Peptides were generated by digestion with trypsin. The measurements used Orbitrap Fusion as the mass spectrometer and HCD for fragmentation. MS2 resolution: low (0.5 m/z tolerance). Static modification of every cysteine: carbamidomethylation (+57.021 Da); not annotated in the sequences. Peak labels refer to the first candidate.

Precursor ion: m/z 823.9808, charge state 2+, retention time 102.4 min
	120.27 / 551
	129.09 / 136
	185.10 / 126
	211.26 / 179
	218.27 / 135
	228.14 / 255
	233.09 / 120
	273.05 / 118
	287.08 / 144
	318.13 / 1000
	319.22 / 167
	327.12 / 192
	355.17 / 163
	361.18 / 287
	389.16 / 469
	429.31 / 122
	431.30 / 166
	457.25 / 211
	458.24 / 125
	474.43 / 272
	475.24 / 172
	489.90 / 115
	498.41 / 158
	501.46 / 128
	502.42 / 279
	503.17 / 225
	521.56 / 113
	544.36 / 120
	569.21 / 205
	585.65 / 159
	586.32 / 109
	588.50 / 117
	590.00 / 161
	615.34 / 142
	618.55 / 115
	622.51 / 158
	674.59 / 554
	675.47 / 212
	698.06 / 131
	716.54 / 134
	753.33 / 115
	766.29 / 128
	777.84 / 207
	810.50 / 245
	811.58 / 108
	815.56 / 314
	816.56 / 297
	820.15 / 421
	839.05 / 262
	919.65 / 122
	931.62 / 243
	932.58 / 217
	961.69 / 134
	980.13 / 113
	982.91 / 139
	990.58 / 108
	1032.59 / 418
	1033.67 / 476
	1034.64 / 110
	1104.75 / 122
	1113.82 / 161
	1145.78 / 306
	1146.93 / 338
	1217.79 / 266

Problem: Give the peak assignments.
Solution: 218.27 [y2]; 674.59 [y6]; 816.56 [y8]; 931.62 [y9]; 1032.59 [y10]; 1145.78 [y11]; 318.13 [b3]; 431.30 [b4]; 502.42 [b5]; 615.34 [b6]; 716.54 [b7]; 129.09 [y1-H2O]; 474.43 [a5]; 120.27 [imm. F]; 675.47 [y6 13C]

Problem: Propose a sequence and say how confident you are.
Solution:
1) LGFIALTDAAPLFVAK: 99%

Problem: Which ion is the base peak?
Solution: Assignment for m/z 318.13: b3, i.e. the first 3 residues (LGF), charge 1+.

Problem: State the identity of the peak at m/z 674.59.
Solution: The ion at m/z 674.59 is y6, corresponding to the last 6 residues (PLFVAK), charge 1+.

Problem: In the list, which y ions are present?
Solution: y2, y6, y8, y9, y10 and y11.